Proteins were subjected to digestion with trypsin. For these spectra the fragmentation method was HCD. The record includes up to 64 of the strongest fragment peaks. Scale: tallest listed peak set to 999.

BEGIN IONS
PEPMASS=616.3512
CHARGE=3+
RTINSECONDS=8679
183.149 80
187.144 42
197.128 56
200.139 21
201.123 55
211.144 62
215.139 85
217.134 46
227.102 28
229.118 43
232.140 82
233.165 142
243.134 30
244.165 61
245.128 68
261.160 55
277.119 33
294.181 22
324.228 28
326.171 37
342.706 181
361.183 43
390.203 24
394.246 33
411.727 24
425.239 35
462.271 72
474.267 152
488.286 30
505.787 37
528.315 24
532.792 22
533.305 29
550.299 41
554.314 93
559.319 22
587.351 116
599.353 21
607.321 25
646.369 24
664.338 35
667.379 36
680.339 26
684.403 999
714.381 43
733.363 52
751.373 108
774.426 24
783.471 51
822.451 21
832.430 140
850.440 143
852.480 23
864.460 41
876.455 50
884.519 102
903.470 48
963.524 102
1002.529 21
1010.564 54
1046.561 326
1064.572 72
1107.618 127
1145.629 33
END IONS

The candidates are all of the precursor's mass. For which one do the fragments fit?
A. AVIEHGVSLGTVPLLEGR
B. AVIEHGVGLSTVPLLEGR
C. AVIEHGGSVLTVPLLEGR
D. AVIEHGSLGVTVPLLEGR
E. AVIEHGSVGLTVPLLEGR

AVIEHGGSVLTVPLLEGR (C). Matches among the b and y ions: 14 for A, 14 for B, 17 for C, 15 for D and 15 for E.

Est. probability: 99%
Peak annotations: 232.140 y2 | 361.183 y3 | 474.267 y4 | 587.351 y5 | 294.181 y5^2 | 684.403 y6 | 342.706 y6^2 | 783.471 y7 | 884.519 y8 | 550.299 b5 | 607.321 b6 | 664.338 b7 | 751.373 b8 | 850.440 b9 | 963.524 b10 | 1064.572 b11 | 532.792 b11^2 | 667.379 y6-17 | 733.363 b8-18 | 832.430 b9-18 | 1046.561 b11-18 | 1145.629 b12-18 | 822.451 a9 | 183.149 int. PL-28 | 187.144 int. LT-28 | 197.128 int. VP | 201.123 int. TV | 211.144 int. PL | 215.139 int. LT | 243.134 int. IE | 324.228 int. PLL
Probably mixed in: LFEIIDAKPEVVPPAKPEPFPK (4+), giving 244.165 y2 | 261.160 b2 | 390.203 b3 | 488.286 y4 | 714.381 y6 | 1010.564 y9 | 1107.618 y10